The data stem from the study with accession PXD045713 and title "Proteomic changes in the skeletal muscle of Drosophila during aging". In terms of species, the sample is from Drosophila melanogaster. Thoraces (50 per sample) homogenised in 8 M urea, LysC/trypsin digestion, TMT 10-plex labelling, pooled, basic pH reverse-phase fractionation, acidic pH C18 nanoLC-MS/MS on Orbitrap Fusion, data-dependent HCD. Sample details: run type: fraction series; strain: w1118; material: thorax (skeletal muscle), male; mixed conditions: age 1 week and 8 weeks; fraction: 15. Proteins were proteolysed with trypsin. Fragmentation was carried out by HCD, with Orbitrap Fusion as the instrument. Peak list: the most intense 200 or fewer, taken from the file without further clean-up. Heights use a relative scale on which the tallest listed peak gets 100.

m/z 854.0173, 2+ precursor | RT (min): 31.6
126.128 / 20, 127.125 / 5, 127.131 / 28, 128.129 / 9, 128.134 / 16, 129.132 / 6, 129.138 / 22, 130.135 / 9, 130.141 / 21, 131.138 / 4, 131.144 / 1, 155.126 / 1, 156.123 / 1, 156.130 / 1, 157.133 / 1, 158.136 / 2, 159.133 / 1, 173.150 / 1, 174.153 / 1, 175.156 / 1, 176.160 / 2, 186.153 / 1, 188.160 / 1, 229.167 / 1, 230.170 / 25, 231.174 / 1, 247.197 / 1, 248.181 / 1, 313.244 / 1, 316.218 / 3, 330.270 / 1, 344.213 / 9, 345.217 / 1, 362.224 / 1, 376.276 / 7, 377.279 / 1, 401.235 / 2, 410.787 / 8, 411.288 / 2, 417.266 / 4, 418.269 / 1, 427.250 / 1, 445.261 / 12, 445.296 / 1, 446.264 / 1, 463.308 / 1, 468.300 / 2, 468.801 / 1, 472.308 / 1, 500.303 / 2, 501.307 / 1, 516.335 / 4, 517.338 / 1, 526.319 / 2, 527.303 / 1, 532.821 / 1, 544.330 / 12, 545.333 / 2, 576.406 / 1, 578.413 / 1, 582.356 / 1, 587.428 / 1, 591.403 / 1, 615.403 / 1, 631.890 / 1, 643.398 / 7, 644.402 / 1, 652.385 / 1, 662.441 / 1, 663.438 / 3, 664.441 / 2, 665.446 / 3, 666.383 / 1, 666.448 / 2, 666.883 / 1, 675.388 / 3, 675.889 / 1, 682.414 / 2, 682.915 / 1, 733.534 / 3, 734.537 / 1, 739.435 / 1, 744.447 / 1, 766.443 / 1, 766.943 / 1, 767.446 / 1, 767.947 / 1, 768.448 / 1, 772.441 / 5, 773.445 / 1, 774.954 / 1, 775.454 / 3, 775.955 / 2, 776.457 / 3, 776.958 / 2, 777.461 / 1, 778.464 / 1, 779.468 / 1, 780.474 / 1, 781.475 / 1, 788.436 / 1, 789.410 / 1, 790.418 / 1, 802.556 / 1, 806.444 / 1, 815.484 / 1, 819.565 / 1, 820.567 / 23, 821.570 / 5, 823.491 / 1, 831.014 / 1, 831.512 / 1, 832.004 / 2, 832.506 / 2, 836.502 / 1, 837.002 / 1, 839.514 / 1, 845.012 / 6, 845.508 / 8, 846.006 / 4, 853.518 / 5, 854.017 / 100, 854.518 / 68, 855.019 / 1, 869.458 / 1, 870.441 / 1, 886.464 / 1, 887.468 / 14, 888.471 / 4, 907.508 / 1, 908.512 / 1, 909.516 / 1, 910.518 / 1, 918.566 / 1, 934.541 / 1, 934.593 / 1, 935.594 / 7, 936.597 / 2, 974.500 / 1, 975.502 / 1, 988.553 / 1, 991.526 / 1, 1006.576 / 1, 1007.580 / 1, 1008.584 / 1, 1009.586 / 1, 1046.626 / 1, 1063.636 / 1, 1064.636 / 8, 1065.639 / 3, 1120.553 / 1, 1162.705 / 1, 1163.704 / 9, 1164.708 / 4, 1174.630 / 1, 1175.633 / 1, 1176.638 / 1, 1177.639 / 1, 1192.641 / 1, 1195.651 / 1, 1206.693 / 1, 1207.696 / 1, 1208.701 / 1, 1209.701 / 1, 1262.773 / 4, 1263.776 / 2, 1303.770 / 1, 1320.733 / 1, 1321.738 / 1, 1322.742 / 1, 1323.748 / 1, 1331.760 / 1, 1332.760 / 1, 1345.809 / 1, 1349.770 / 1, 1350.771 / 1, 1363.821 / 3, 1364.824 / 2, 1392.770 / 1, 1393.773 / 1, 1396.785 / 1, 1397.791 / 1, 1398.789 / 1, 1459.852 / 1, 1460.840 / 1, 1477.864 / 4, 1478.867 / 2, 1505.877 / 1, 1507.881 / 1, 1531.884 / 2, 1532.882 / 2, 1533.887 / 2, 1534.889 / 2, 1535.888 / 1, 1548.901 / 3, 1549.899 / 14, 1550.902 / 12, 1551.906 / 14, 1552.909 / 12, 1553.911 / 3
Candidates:
* (tmt)-NTVVEDSK(tmt)K(tmt): 99%
Modified residues: a TMT 6/10/11-plex tag on the N-terminus, a TMT 6/10/11-plex tag on K8 and a TMT 6/10/11-plex tag on K9; Molecular formula: C66[13C]12H134N15[15N]3O23; Error: +1.0 ppm; Bonds covered: 8 of 8; Protein: Isoform C of 14-3-3 protein zeta (14-3-3zeta, P29310-3); Residues: 142-150; Protein's organism: Drosophila melanogaster; Order not fixed by the main ion series: none
What each peak is: 126.128 (reporter ion), 127.125 (reporter ion), 127.131 (reporter ion), 128.129 (reporter ion), 128.134 (reporter ion), 129.132 (reporter ion), 129.138 (reporter ion), 130.135 (reporter ion), 130.141 (reporter ion), 131.138 (reporter ion), 131.144 (reporter ion), 230.170 (whole tag), 231.174 (whole tag isotope), 316.218 (a1), 344.213 (b1), 345.217 (b1 isotope), 376.276 (y1), 377.279 (y1 isotope), 417.266 (a2), 418.269 (a2 isotope), 427.250 (b2-H2O), 445.261 (b2), 445.296 (internal SK(tmt)), 446.264 (b2 isotope), 468.300 (y4²⁺), 468.801 (y4²⁺ isotope), 516.335 (a3), 517.338 (a3 isotope), 526.319 (b3-H2O), 527.303 (b3-NH3), 532.821 (y5²⁺), 544.330 (b3), 545.333 (b3 isotope), 582.356 (y6²⁺), 615.403 (a4), 631.890 (y7²⁺), 643.398 (b4), 644.402 (b4 isotope), 666.383 (b8²⁺), 666.883 (b8²⁺ isotope), 682.414 (y8²⁺), 682.915 (y8²⁺ isotope), 733.534 (y2), 734.537 (y2 isotope), 744.447 (a5), 772.441 (b5), 773.445 (b5 isotope), 802.556 (y3-H2O), 820.567 (y3), 821.570 (y3 isotope), 845.012 (prec-H2O²⁺), 845.508 (prec-NH3²⁺), 846.006 (prec-NH3²⁺ isotope), 854.017 (prec²⁺), 854.518 (prec²⁺ isotope), 855.019 (prec²⁺ 2nd isotope), 869.458 (b6-H2O), 870.441 (b6-NH3), 887.468 (b6), 888.471 (b6 isotope), 918.566 (y4-NH3), 935.594 (y4), 936.597 (y4 isotope), 974.500 (b7), 975.502 (b7 isotope), 1046.626 (y5-H2O), 1064.636 (y5), 1065.639 (y5 isotope), 1163.704 (y6), 1164.708 (y6 isotope), 1262.773 (y7), 1263.776 (y7 isotope), 1303.770 (a8), 1331.760 (b8), 1332.760 (b8 isotope), 1345.809 (y8-H2O), 1363.821 (y8), 1364.824 (y8 isotope)